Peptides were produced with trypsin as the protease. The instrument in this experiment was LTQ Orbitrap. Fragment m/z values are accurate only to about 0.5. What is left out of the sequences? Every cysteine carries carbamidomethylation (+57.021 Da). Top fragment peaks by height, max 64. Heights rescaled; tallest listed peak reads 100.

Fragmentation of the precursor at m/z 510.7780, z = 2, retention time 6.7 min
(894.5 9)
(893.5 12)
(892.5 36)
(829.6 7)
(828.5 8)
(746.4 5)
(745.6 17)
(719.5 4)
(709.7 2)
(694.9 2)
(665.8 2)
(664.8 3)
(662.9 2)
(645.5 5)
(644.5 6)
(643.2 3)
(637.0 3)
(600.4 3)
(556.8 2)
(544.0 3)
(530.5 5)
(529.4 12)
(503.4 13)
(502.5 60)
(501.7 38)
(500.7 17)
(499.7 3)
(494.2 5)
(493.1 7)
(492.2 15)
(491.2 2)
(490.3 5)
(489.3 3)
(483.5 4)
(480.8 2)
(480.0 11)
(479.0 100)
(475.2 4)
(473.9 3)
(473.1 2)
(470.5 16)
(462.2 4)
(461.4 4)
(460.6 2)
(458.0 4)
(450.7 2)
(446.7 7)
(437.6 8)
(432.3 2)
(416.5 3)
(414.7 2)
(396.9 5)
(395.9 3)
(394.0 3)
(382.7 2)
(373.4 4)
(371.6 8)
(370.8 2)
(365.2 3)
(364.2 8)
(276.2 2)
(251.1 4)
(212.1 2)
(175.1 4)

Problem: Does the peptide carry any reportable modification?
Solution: Yes, this peptide has oxidation on M2.

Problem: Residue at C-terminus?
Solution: Arginine (R).

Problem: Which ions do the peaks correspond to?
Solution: y(1) at 175.1, y(3) at 416.5, y(4) at 529.4, y(5) at 644.5, y(6) at 745.6, y(7) at 892.5, b(2) at 276.2, b(4) at 492.2, b(4)-NH3 at 475.2, b(7)-H2O at 828.5, p-H2O²⁺ at 501.7, y(4) isotope at 530.5, y(6) isotope at 746.4, y(7) isotope at 893.5

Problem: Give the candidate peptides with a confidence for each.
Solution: {"KM(ox)TDIIQR": 0.98}